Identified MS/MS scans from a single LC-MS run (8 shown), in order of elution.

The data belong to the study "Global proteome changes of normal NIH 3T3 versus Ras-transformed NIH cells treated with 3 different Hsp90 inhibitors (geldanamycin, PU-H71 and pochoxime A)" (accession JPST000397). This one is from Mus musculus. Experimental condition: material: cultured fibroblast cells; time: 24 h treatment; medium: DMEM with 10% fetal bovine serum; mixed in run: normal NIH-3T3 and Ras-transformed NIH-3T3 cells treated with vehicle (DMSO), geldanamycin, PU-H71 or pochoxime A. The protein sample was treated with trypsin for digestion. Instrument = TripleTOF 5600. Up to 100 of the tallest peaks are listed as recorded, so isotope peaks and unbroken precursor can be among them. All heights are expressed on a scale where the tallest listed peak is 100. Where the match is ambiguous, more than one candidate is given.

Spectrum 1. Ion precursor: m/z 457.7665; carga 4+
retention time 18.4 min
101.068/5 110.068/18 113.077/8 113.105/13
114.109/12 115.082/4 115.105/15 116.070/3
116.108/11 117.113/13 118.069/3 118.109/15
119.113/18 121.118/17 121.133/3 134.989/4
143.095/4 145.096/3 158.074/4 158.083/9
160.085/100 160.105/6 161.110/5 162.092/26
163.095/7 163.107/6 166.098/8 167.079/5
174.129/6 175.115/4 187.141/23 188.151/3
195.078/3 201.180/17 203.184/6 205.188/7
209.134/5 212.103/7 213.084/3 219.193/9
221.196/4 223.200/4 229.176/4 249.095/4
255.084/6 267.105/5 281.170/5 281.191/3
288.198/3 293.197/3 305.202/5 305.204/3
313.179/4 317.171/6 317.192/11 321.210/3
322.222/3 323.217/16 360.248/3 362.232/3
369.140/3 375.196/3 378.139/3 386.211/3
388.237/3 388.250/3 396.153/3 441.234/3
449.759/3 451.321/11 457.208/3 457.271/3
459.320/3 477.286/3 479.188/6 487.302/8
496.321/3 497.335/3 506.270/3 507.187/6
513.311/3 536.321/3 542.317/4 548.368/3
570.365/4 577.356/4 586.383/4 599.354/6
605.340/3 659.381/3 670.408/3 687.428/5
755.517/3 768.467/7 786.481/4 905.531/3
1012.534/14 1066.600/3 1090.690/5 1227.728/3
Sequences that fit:
- (itraq8)-APLDAGRSFASK(itraq8) 90%
Backbone bonds with an ion: 3 of 11
Measured neutral mass: 1827.037 Da
Residues the ladder does not order: A1-L3, D4-F9, A10-S11
Labelled peaks: tag reporter 113.105 | tag reporter 114.109 | tag reporter 115.105 | tag reporter 116.108 | tag reporter 117.113 | tag reporter 118.109 | tag reporter 119.113 | tag reporter 121.118 | y3++ 305.202 | y1 451.321 | b3 586.383

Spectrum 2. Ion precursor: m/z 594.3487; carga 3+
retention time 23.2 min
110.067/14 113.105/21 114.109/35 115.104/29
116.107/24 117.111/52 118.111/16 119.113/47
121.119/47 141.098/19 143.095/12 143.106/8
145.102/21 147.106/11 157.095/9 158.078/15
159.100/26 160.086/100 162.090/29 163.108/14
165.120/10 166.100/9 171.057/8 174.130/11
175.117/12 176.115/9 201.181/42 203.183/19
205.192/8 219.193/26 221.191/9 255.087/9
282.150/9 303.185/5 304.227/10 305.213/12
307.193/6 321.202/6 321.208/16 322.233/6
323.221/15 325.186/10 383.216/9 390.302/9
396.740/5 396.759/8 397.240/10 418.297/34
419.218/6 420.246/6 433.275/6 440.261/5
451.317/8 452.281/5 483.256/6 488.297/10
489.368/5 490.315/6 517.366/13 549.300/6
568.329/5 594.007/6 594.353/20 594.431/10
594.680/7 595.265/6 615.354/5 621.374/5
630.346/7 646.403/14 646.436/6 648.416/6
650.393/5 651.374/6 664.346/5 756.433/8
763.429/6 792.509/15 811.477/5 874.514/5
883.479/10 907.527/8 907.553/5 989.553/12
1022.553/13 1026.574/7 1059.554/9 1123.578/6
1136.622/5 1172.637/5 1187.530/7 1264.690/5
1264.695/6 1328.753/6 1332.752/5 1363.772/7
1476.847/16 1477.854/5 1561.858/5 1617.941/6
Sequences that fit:
- (itraq8)-LLDLAASFSAVLTR 85%
Backbone bonds with an ion: 5 of 13
Measured neutral mass: 1780.024 Da
Residues the ladder does not order: L2-D3, A5-S7, F8-T13
Labelled peaks: tag reporter 113.105 | tag reporter 114.109 | tag reporter 115.104 | tag reporter 116.107 | tag reporter 117.111 | tag reporter 118.111 | tag reporter 119.113 | tag reporter 121.119 | y1 175.117 | cleaved tag 305.213 | a1 390.302 | y7++ 397.240 | b1 418.297 | y11++ 568.329 | precursor+++ 594.353 | b3 646.403 | y10 1022.553 | y13 1363.772

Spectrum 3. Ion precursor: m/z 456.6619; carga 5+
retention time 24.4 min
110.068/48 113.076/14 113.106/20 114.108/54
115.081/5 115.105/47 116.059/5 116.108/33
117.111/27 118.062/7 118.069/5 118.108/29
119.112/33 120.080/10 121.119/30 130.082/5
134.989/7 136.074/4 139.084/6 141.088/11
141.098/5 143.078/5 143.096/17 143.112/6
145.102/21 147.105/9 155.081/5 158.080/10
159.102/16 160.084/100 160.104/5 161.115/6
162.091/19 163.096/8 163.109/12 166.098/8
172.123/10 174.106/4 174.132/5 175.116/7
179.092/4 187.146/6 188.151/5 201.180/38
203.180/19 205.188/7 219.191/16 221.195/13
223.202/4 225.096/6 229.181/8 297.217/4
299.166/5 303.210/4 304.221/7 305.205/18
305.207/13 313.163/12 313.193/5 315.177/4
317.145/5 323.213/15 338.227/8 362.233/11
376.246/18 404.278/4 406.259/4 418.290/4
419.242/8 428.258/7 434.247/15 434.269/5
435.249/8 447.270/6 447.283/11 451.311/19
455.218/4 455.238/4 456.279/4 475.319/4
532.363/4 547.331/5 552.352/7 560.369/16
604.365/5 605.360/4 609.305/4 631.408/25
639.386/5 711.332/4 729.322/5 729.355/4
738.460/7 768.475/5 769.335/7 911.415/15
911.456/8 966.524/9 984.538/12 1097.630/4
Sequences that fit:
- (itraq8)-AALAHSEIATTQAASTK(itraq8) 99%
Backbone bonds with an ion: 10 of 16
Measured neutral mass: 2278.273 Da
Residues the ladder does not order: A9-A14, S15-T16
Labelled peaks: immonium H 110.068 | tag reporter 113.106 | tag reporter 114.108 | tag reporter 115.105 | tag reporter 116.108 | tag reporter 117.111 | tag reporter 118.108 | tag reporter 119.112 | tag reporter 121.119 | b1 376.246 | b6-H2O++ 419.242 | b6++ 428.258 | b2 447.283 | y1 451.311 | b3 560.369 | b4 631.408 | y3 639.386 | b5 768.475 | b7-H2O 966.524 | b7 984.538 | b8 1097.630

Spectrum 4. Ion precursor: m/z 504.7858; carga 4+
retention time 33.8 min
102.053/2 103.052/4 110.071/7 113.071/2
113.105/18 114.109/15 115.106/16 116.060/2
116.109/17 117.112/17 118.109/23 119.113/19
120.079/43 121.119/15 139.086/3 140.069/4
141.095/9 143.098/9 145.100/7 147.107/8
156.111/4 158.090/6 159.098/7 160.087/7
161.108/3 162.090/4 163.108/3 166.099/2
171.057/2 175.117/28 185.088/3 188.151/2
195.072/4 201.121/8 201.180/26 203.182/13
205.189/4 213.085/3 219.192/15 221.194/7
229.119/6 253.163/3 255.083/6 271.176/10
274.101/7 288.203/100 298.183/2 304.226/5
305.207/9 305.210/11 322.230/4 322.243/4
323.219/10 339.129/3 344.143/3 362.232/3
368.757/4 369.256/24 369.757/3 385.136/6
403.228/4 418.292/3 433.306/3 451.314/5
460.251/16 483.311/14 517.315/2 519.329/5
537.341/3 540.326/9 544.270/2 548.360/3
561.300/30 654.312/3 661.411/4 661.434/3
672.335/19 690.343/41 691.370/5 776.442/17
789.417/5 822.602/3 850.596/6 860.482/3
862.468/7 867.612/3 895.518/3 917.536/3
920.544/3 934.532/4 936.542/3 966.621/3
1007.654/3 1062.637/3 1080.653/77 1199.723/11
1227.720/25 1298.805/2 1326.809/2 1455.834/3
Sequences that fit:
- (itraq8)-K(itraq8)LDDFVETGDIR 99%
Backbone bonds with an ion: 11 of 11
Measured neutral mass: 2015.114 Da
Residues the ladder does not order: none
Labelled peaks: immonium E 102.053 | tag reporter 113.105 | tag reporter 114.109 | tag reporter 115.106 | tag reporter 116.109 | tag reporter 117.112 | tag reporter 118.109 | tag reporter 119.113 | tag reporter 121.119 | y1-NH3 158.090 | y1 175.117 | int(LD) 229.119 | y2-NH3 271.176 | y2 288.203 | cleaved tag 305.210 | int(LDD) 344.143 | b1++ 369.256 | b1++ 13C 369.757 | y3 403.228 | y4 460.251 | b3++ 483.311 | y5-NH3 544.270 | y5 561.300 | y6-H2O 672.335 | y6 690.343 | y7 789.417 | a2 822.602 | b2 850.596 | b4-H2O 1062.637 | b4 1080.653 | a5 1199.723 | b5 1227.720 | b7 1455.834

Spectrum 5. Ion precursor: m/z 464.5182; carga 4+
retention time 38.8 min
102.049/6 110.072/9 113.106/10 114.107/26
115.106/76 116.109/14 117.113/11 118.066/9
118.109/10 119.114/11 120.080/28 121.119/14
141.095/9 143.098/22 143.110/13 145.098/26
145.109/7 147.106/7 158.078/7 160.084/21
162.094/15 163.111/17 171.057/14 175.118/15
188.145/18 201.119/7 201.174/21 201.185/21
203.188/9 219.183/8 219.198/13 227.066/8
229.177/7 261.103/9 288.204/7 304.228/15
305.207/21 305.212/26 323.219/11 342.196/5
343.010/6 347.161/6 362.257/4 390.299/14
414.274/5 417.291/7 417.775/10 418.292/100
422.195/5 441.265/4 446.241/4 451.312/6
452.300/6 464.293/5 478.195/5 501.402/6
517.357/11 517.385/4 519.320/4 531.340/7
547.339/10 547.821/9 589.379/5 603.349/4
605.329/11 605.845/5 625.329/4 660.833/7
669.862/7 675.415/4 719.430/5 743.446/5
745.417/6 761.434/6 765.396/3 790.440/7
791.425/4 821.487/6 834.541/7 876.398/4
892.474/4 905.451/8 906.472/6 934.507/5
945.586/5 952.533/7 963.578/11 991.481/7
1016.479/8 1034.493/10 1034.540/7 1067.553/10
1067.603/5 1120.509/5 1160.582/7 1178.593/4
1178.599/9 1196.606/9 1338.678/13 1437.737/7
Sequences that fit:
- (itraq8)-LVEDMENK(itraq8)IR 99%
Backbone bonds with an ion: 8 of 9
Measured neutral mass: 1854.044 Da
Residues the ladder does not order: N7-K8
Labelled peaks: tag reporter 113.106 | tag reporter 114.107 | tag reporter 115.106 | tag reporter 116.109 | tag reporter 117.113 | tag reporter 118.109 | tag reporter 119.114 | tag reporter 121.119 | y1 175.118 | y2 288.204 | cleaved tag 305.212 | a1 390.299 | y4++ 417.775 | b1 418.292 | b2 517.357 | y6++ 547.821 | y7++ 605.329 | y8-H2O++ 660.833 | y8++ 669.862 | b4 761.434 | y4 834.541 | b5 892.474 | y5-H2O 945.586 | y5 963.578 | y8 1338.678 | y9 1437.737

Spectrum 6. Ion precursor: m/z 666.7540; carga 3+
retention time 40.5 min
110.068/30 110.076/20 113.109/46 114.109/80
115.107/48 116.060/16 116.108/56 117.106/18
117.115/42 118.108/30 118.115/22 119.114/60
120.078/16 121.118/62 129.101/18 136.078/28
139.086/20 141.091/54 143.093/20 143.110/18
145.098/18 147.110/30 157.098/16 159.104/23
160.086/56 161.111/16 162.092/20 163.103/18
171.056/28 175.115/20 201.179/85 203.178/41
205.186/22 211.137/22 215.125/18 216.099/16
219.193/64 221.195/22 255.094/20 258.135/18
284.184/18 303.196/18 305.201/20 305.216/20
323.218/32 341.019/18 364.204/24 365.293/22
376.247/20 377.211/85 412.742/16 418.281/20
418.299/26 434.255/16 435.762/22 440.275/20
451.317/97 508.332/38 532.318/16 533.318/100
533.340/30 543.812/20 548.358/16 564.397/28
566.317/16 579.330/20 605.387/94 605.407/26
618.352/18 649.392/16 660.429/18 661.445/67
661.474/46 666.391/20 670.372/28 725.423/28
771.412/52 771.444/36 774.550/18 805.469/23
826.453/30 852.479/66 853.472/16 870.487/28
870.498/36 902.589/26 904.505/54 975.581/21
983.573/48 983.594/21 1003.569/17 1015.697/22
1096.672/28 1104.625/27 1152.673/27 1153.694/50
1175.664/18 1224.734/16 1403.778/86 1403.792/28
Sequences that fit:
- (itraq8)-IDHTVLLGALPLK(itraq8) 99%
Backbone bonds with an ion: 12 of 12
Measured neutral mass: 1997.240 Da
Residues the ladder does not order: none
Labelled peaks: tag reporter 113.109 | tag reporter 114.109 | tag reporter 115.107 | tag reporter 116.108 | tag reporter 117.106 | tag reporter 117.115 | tag reporter 118.108 | tag reporter 118.115 | tag reporter 119.114 | tag reporter 121.118 | b4-H2O++ 377.211 | b1 418.299 | y1 451.317 | b2 533.318 | y2 564.397 | y3 661.445 | b3 670.372 | b4 771.444 | y4 774.550 | b5-H2O 852.479 | b5 870.498 | y6 902.589 | b6 983.573 | y7 1015.697 | b7 1096.672 | b8 1153.694 | b9 1224.734

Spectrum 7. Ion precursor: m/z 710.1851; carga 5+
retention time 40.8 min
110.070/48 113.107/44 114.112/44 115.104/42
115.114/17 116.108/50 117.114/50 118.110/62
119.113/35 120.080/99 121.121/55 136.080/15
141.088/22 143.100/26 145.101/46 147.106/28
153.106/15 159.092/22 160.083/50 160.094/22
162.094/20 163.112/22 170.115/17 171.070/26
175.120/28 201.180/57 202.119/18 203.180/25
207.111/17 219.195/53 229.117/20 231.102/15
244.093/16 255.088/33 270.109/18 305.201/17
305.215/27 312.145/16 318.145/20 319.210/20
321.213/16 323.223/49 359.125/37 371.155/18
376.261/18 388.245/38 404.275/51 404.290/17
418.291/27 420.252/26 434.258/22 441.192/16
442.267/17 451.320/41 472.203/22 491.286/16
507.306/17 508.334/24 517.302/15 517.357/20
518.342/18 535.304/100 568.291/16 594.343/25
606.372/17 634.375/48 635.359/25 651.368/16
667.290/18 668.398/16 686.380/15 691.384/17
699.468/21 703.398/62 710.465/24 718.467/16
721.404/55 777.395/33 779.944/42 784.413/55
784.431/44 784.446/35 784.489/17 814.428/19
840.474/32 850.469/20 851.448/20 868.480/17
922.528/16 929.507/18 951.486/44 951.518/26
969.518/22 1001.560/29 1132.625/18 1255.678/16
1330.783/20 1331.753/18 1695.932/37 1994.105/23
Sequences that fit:
- (itraq8)-TEVSFTLNEDLANIHDIGGK(itraq8)PASVSAPR 90%
Backbone bonds with an ion: 11 of 27
Measured neutral mass: 3545.889 Da
Residues the ladder does not order: T1-E2, L7-L11, A12-I14, D16-I17, G18-K20, P21-P27
Labelled peaks: immonium H 110.070 | tag reporter 113.107 | tag reporter 114.112 | tag reporter 115.104 | tag reporter 115.114 | tag reporter 116.108 | tag reporter 117.114 | tag reporter 118.110 | tag reporter 119.113 | tag reporter 121.121 | y1 175.120 | y4-NH3++ 207.111 | cleaved tag 305.215 | int(LNED) 472.203 | a2 507.306 | b2-H2O 517.302 | b2 535.304 | a3 606.372 | b3 634.375 | b4-H2O 703.398 | b4 721.404 | y13++ 779.944 | y8 784.431 | a5 840.474 | b5-H2O 850.469 | b5 868.480 | b6-H2O 951.518 | b6 969.518 | y11 1330.783 | y14 1695.932 | y17 1994.105

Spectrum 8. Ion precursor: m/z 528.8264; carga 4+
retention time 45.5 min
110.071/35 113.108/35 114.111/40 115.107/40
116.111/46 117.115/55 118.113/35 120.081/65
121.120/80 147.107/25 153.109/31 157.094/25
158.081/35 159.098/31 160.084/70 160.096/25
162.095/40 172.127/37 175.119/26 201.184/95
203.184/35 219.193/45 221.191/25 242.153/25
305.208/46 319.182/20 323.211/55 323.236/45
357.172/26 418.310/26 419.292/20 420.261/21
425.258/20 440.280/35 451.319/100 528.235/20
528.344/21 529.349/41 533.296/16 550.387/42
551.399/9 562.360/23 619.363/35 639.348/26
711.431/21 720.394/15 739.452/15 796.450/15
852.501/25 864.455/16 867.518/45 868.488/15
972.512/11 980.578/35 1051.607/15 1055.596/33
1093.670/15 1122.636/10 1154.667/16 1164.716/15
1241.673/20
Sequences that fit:
- (itraq8)-LSSFIGAIAIGDLVK(itraq8) 90%
Backbone bonds with an ion: 6 of 14
Measured neutral mass: 2111.276 Da
Residues the ladder does not order: L1-I5, G6-A7, I10-L13
Labelled peaks: tag reporter 113.108 | tag reporter 114.111 | tag reporter 115.107 | tag reporter 116.111 | tag reporter 117.115 | tag reporter 118.113 | tag reporter 121.120 | y1 451.319 | y2 550.387 | b5 852.501 | b7 980.578 | b8 1093.670 | b9 1164.716